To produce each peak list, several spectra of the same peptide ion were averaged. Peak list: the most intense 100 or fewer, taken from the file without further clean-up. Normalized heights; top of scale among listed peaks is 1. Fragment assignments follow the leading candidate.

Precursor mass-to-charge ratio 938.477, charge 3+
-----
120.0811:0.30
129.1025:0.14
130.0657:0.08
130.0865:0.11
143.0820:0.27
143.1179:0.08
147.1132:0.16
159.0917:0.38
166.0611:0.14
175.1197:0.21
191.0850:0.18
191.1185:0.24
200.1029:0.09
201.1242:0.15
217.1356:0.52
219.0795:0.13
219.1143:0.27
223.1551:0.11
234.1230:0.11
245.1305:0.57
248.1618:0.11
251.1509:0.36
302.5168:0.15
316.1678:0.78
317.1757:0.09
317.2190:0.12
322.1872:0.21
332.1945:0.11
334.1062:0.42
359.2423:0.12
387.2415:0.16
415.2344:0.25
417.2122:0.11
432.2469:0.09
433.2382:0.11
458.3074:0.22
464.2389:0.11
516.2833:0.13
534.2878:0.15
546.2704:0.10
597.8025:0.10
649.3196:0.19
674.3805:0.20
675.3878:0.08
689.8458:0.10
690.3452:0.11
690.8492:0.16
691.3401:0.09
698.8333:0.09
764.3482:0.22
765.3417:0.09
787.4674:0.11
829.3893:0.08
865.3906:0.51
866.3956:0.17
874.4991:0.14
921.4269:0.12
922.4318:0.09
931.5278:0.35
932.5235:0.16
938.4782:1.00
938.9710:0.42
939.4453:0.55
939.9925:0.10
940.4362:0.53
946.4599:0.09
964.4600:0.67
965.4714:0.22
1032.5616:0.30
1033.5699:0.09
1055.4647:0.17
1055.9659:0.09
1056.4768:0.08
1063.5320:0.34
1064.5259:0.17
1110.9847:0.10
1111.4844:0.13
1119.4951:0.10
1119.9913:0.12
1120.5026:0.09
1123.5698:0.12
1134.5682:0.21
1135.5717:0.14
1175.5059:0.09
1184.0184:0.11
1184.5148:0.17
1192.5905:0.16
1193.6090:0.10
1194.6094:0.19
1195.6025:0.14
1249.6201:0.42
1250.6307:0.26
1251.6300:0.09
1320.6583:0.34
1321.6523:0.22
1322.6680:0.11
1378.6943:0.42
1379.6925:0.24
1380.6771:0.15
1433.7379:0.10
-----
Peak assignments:
y1 +R 175.12
y3 +AL 359.24
y4 +V 458.31
y6 +TD 674.38
y7 +L 787.47
y8 +S 874.50
y9 +G 931.53
y10 +T 1032.56
y11 +C[Carbamidomethyl] 1192.59
y12 +G 1249.62
y13 +A 1320.66
y14 +I 1433.74
y21²⁺ 1134.57
b2 +AF 219.11
b5 +AQQ 546.27
b10 1123.57
b11 +A 1194.61
b11²⁺ 597.80
b12 +W 1380.68
b12²⁺ 690.85
a2 191.12
p³⁺ 938.48
int LHA 322.19
Imm-F 120.08
Imm-W 159.09
y6 13C 675.39
b12²⁺ 13C 691.34
y9 13C 932.52
y10 13C 1033.57
y11 13C 1193.61
b11 13C 1195.60
y12 13C 1250.63
y12 13C2 1251.63
y13 13C 1321.65
y13 13C2 1322.67
Suggested sequence: AFAQQQQLHAAWIAGC[Carbamidomethyl]TGSLTDVALR, 99%
Elemental formula: C123H193N37O37S
Monoisotopic mass: 2812.4079 Da
Matched intensity: 36%
Bonds covered: 16 of 25
Order taken from the database: A1-F2, A3-Q5, Q6-A10, T21-D22, A24-L25

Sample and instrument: Organism: Escherichia coli. Fragmentation method: HCD.